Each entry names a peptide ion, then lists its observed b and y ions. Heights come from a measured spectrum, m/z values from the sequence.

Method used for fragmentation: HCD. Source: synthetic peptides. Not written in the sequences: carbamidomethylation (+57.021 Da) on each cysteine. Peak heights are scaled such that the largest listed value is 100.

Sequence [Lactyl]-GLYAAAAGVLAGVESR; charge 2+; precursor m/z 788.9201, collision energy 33
| 175.119 | 49.2 | <y1>
| 243.134 | 23.3 | <b2>
| 262.151 | 23.6 | <y2>
| 391.194 | 8.8 | <y3>
| 406.197 | 89.6 | <b3>
| 477.234 | 100.0 | <b4>
| 490.262 | 7.3 | <y4>
| 547.283 | 39.3 | <y5>
| 548.271 | 83.0 | <b5>
| 618.321 | 36.1 | <y6>
| 619.309 | 40.2 | <b6>
| 690.346 | 18.3 | <b7>
| 731.405 | 34.6 | <y7>
| 747.367 | 16.8 | <b8>
| 830.473 | 21.1 | <y8>
| 887.495 | 93.9 | <y9>
| 958.532 | 70.3 | <y10>
| 959.520 | 20.2 | <b10>
| 1029.569 | 58.7 | <y11>
| 1030.557 | 21.9 | <b11>
| 1100.606 | 52.4 | <y12>
| 1171.643 | 22.6 | <y13>

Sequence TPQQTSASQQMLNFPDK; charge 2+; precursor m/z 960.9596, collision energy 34
| 147.113 | 27.8 | <y1>
| 199.108 | 14.6 | <b2>
| 262.140 | 18.3 | <y2>
| 327.166 | 24.2 | <b3>
| 359.193 | 100.0 | <y3>
| 455.225 | 28.5 | <b4>
| 506.261 | 47.5 | <y4>
| 556.273 | 16.1 | <b5>
| 620.304 | 24.8 | <y5>
| 733.388 | 17.9 | <y6>
| 864.428 | 17.0 | <y7>
| 992.487 | 11.2 | <y8>
| 1207.578 | 32.2 | <y10>
| 1278.615 | 14.7 | <y11>
| 1365.647 | 29.2 | <y12>
| 1466.694 | 35.8 | <y13>

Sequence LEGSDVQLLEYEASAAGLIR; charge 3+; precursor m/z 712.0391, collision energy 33
| 175.119 | 20.9 | <y1>
| 243.134 | 27.2 | <b2>
| 288.203 | 10.8 | <y2>
| 300.155 | 2.7 | <b3>
| 387.187 | 1.8 | <b4>
| 401.287 | 8.1 | <y3>
| 458.309 | 55.1 | <y4>
| 502.214 | 8.9 | <b5>
| 529.346 | 68.8 | <y5>
| 600.383 | 50.2 | <y6>
| 601.283 | 12.5 | <b6>
| 687.415 | 89.6 | <y7>
| 729.341 | 35.7 | <b7>
| 758.452 | 100.0 | <y8>
| 842.425 | 37.7 | <b8>
| 887.495 | 50.1 | <y9>
| 955.509 | 15.2 | <b9>
| 1050.558 | 44.6 | <y10>
| 1084.552 | 28.2 | <b10>
| 1179.600 | 29.2 | <y11>
| 1247.615 | 5.5 | <b11>
| 1292.684 | 8.9 | <y12>
| 1376.658 | 2.4 | <b12>
| 1405.769 | 1.6 | <y13>
| 1533.827 | 0.9 | <y14>

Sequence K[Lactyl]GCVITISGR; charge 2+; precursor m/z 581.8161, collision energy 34
| 175.119 | 100.0 | <y1>
| 232.140 | 17.4 | <y2>
| 258.145 | 43.0 | <b2>
| 319.172 | 27.5 | <y3>
| 432.257 | 13.4 | <y4>
| 533.304 | 47.3 | <y5>
| 646.388 | 62.7 | <y6>
| 745.457 | 32.7 | <y7>
| 962.509 | 30.5 | <y9>

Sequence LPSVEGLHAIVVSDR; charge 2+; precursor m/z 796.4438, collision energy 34
| 175.119 | 93.6 | <y1>
| 211.144 | 22.6 | <b2>
| 290.146 | 3.2 | <y2>
| 298.176 | 25.0 | <b3>
| 377.178 | 19.9 | <y3>
| 397.245 | 8.8 | <b4>
| 448.751 | 17.7 | <y8++>
| 452.748 | 6.1 | <b9++>
| 476.246 | 26.5 | <y4>
| 526.287 | 8.0 | <b5>
| 533.804 | 8.5 | <y10++>
| 575.315 | 28.3 | <y5>
| 583.309 | 10.1 | <b6>
| 598.325 | 6.5 | <y11++>
| 647.859 | 15.1 | <y12++>
| 688.399 | 33.2 | <y6>
| 691.375 | 15.9 | <y13++>
| 696.393 | 8.0 | <b7>
| 739.902 | 85.0 | <y14++>
| 759.436 | 68.6 | <y7>
| 833.452 | 11.0 | <b8>
| 896.495 | 100.0 | <y8>
| 904.489 | 14.9 | <b9>
| 1009.579 | 18.8 | <y9>
| 1017.573 | 8.7 | <b10>
| 1066.600 | 76.5 | <y10>
| 1116.641 | 4.4 | <b11>
| 1195.643 | 67.6 | <y11>
| 1294.711 | 12.9 | <y12>
| 1302.742 | 40.7 | <b13>
| 1381.743 | 51.8 | <y13>
| 1417.769 | 3.6 | <b14>
| 1478.796 | 8.9 | <y14>

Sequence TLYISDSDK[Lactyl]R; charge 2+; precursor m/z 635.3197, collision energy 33
| 175.119 | 23.2 | <y1>
| 215.139 | 51.0 | <b2>
| 375.235 | 36.1 | <y2>
| 378.202 | 21.3 | <b3>
| 490.262 | 1.5 | <y3>
| 528.254 | 7.3 | <y8++>
| 548.264 | 1.4 | <b9++>
| 577.294 | 19.8 | <y4>
| 692.321 | 17.5 | <y5>
| 779.353 | 100.0 | <y6>
| 892.437 | 52.2 | <y7>
| 1055.500 | 74.6 | <y8>
| 1168.584 | 1.4 | <y9>

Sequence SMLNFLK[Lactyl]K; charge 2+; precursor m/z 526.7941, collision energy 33
| 147.113 | 20.2 | <y1>
| 219.080 | 75.6 | <b2>
| 332.164 | 6.7 | <b3>
| 347.229 | 92.5 | <y2>
| 417.758 | 2.3 | <y6++>
| 446.207 | 2.1 | <b4>
| 460.313 | 39.1 | <y3>
| 593.275 | 2.3 | <b5>
| 607.381 | 47.3 | <y4>
| 721.424 | 81.2 | <y5>
| 834.508 | 100.0 | <y6>
| 965.549 | 3.9 | <y7>

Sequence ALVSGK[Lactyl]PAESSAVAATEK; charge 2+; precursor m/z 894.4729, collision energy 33
| 147.113 | 5.5 | <y1>
| 185.128 | 32.1 | <b2>
| 276.155 | 2.4 | <y2>
| 284.197 | 12.9 | <b3>
| 371.229 | 6.1 | <b4>
| 377.203 | 7.7 | <y3>
| 428.250 | 4.2 | <b5>
| 448.240 | 9.6 | <y4>
| 519.277 | 21.7 | <y5>
| 580.793 | 8.1 | <y12++>
| 618.346 | 10.7 | <y6>
| 628.366 | 7.0 | <b6>
| 689.383 | 6.9 | <y7>
| 776.415 | 6.8 | <y8>
| 802.412 | 1.3 | <y16++>
| 863.447 | 13.5 | <y9>
| 992.490 | 7.8 | <y10>
| 1063.527 | 7.3 | <y11>
| 1160.579 | 100.0 | <y12>
| 1360.695 | 4.4 | <y13>
| 1417.717 | 4.8 | <y14>
| 1504.749 | 7.7 | <y15>

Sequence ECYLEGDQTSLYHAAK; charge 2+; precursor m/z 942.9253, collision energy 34
| 147.113 | 18.3 | <y1>
| 218.150 | 20.2 | <y2>
| 289.187 | 22.7 | <y3>
| 290.081 | 100.0 | <b2>
| 426.246 | 65.8 | <y4>
| 453.144 | 57.0 | <b3>
| 566.228 | 8.9 | <b4>
| 589.309 | 38.9 | <y5>
| 702.393 | 8.9 | <y6>
| 789.425 | 29.9 | <y7>
| 890.473 | 20.8 | <y8>
| 1018.532 | 16.6 | <y9>
| 1133.559 | 15.8 | <y10>
| 1190.580 | 82.2 | <y11>
| 1319.623 | 53.4 | <y12>
| 1432.707 | 29.8 | <y13>
| 1595.770 | 12.0 | <y14>